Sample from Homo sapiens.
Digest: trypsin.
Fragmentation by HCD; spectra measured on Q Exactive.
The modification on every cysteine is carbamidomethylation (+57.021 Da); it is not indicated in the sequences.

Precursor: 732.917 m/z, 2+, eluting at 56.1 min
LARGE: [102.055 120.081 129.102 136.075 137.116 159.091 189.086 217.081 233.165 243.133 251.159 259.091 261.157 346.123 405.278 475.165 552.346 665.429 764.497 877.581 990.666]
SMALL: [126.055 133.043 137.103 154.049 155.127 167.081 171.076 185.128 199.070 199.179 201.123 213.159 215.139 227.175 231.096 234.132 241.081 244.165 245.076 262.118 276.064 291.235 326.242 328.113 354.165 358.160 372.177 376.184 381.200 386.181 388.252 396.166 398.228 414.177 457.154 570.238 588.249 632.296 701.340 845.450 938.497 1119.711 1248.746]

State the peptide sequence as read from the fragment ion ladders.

Taking the precursor at m/z 732.917 with its charge of 2+, we get a neutral mass of 1463.819 Da.

y series, C-terminal residue first, counted from water plus a proton (19.018):
y1 155.127: +136.109 = K(+8.01)
y2 291.235: +136.108 = K(+8.01)
y3 405.278: +114.043 = N
y4 552.346: +147.068 = F
y5 665.429: +113.083 = L/I
y6 764.497: +99.068 = V
y7 877.581: +113.084 = L/I
y8 990.666: +113.085 = L/I
y9 1119.711: +129.045 = E
y10 1248.746: +129.035 = E
Delta (MH+ - last y): 216.08 = a gap that could be D + T, or E + S

b ladder, starting at 1.007 for a proton, read from the N-terminus:
b2 217.081: +216.074 = a gap that could be D + T, or E + S
b3 346.123: +129.042 = E
b4 475.165: +129.042 = E
b5 588.249: +113.084 = L/I
b6 701.340: +113.091 = L/I

These steps get as far as <gap 216.074>EELLVLFNK(+8.01)K(+8.01), leaving the gaps open. Any L could be I.

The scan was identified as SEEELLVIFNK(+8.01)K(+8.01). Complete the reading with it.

216.074 = SE (calculated 216.075)
Total: 1463.821 Da calculated, 1463.819 Da from the precursor.

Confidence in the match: 99%
Peak annotations: y1 (155.127) | y2 (291.235) | y3 (405.278) | y4 (552.346) | y5 (665.429) | y6 (764.497) | y7 (877.581) | y8 (990.666) | y9 (1119.711) | y10 (1248.746) | b2 (217.081) | b3 (346.123) | b4 (475.165) | b5 (588.249) | b6 (701.340) | y1-H2O (137.116) | y3-NH3 (388.252) | b2-H2O (199.070) | b3-H2O (328.113) | b4-H2O (457.154) | b5-H2O (570.238) | a2 (189.086) | LL-CO internal (199.179) | LV internal (213.159) | EL-CO internal (215.139) | LL internal (227.175) | EE-CO internal (231.096) | IF-CO internal (233.165) | EE-H2O internal (241.081) | EL internal (243.133) | NK(+8.01) internal (251.159) | EE internal (259.091) | IF internal (261.157) | FN internal (262.118) | LLV internal (326.242) | EEL-H2O internal (354.165) | EEL internal (372.177) | FNK(+8.01) internal (398.228) | imm E (102.055) | imm F (120.081)